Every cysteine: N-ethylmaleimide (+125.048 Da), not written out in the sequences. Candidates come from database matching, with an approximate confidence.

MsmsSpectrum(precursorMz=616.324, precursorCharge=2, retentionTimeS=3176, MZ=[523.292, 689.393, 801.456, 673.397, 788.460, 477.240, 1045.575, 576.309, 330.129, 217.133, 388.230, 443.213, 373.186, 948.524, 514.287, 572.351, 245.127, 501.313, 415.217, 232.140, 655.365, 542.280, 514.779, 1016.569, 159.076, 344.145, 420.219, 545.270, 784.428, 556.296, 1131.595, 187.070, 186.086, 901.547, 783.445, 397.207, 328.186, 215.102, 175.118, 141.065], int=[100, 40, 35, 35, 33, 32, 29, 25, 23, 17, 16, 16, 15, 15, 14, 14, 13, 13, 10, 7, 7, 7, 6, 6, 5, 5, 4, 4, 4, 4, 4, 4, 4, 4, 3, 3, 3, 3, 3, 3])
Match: GQ(+0.98)PFQTAIGVGR - very strong
Modified residues: deamidation on Q2 | Monoisotopic mass: 1230.6357 Da | Share of listed intensity explained: 60% | Bond coverage: 9 of 11 | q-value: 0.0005 | Precursor neutral mass: 1230.633 Da | Order taken from the database: G1-Q2, G9-V10
Assignments: 175.118: y1 +R, 232.140: y2 +G, 388.230: y4 +GV, 501.313: y5 +I, 572.351: y6 +A, 673.397: y7 +T, 801.456: y8 +Q, 948.524: y9 +F, 1045.575: y10 +P, 523.292: y10++, 187.070: b2 +GQ(+0.98), 783.445: y8-H2O, 784.428: y8-NH3, 514.287: y10-H2O++, 514.779: y10-NH3++, 159.076: a2, 217.133: int(PF-CO), 245.127: int(PF), 373.186: int(PFQ), 545.270: int(PFQTA)

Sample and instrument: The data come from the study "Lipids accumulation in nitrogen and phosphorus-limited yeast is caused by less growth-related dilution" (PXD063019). The study covers Yarrowia lipolytica and Rhodotorula toruloides. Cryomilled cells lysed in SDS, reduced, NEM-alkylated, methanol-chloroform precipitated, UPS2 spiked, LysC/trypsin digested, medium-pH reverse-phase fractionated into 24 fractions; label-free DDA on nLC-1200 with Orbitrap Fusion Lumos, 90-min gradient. Sample details: strain: IFO0880; material: cells; method: label-free data-dependent acquisition, Orbitrap Fusion Lumos. enzyme=trypsin. How were the ions fragmented? By HCD.